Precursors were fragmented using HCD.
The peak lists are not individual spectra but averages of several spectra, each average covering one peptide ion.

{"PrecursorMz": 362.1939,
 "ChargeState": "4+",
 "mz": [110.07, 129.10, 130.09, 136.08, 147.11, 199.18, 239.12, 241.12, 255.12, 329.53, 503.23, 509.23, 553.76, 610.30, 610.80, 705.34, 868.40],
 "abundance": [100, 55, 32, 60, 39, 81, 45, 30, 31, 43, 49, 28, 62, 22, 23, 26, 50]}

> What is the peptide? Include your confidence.
1. ILLTHYHNSGYK - 99%

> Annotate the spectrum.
{"147.11": "y1", "705.34": "y6", "868.40": "y7", "503.23": "y8 2+", "553.76": "y9 2+", "610.30": "y10 2+", "129.10": "y1-H2O", "130.09": "y1-NH3", "199.18": "a2", "239.12": "internal TH", "110.07": "imm H", "136.08": "imm Y", "610.80": "y10 2+ 13C"}

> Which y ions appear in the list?
y1, y6, y7, y8, y9 and y10.

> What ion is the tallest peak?
You are looking at imm H at m/z 110.07, which corresponds to the immonium ion of histidine.